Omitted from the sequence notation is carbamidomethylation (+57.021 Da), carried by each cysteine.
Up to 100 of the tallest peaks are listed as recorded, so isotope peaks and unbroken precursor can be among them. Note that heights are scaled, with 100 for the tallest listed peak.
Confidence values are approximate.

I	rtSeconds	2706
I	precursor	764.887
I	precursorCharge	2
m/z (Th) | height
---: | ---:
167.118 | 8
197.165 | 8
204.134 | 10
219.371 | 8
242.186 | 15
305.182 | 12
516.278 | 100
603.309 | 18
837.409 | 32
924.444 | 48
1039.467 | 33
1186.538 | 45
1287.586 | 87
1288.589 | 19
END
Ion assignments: 204.13 [y2]; 305.18 [y3]; 516.28 [y5]; 603.31 [y6]; 837.41 [y8]; 924.44 [y9]; 1039.47 [y10]; 1186.54 [y11]; 1287.59 [y12]; 242.19 [b2]; 1288.59 [y12 isotope]
Top hit: KLTFDSSFSPNTGK (99%)
Modifications: none
Intensity explained: 94%
Cleavages seen: 9 of 13
Neutral mass: 1527.759 Da

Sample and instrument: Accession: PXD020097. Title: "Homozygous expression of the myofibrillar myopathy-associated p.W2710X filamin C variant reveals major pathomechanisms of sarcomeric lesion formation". organism=Mus musculus. Conditions of this sample: material: soleus muscle fiber sarcoplasm, laser-microdissected; extract: tryptic digest. Protein digestion was performed with trypsin. Instrument = Q Exactive.